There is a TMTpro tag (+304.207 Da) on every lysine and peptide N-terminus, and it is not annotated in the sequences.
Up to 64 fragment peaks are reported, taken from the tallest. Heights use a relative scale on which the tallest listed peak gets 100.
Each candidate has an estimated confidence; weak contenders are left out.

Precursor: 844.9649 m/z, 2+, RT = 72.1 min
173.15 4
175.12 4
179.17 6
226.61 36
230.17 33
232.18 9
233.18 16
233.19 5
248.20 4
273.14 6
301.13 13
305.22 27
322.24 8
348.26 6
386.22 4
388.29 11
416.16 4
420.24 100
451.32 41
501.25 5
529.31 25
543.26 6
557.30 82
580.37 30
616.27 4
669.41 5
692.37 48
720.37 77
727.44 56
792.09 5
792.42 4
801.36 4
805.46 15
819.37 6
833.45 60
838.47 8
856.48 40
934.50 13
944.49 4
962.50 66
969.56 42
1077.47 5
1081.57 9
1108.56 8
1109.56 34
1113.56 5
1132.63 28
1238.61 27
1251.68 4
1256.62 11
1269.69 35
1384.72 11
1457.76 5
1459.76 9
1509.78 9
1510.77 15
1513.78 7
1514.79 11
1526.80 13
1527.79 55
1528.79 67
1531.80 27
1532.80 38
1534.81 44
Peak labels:
ion	m/z
int HY-CO	273.14
int HY	301.13
cleaved tag	305.22
b1+	420.24
y1+	451.32
a2+	529.31
int HYLE	543.26
b2+	557.30
y2+	580.37
a3+	692.37
b3+	720.37
y3+	727.44
a4+	805.46
b4+	833.45
y4-H2O+	838.47
y4+	856.48
a5+	934.50
b5-H2O+	944.49
b5+	962.50
y5+	969.56
a6+	1081.57
b6+	1109.56
y6+	1132.63
b7+	1238.61
y7-H2O+	1251.68
y7+	1269.69
Best hit: DHYLEFEK, 0.99
Elemental formula: C66[13C]14H119N13[15N]4O22
Mass error: +5.1 ppm
Bonds covered: 7 of 7
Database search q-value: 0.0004
Protein match: PH and SEC7 domain-containing protein 3 (Psd3, Q2PFD7)
Protein's organism: Mus musculus
Observed mass: 1687.915 Da
Order taken from the database: none

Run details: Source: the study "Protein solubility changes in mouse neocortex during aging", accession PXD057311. Biological source: Mus musculus. Conditions of this sample: run type: fraction series; material: neocortex; fraction: basic pH fraction 64. Digest: trypsin. Note that the data were acquired on Orbitrap Exploris 480 with HCD fragmentation.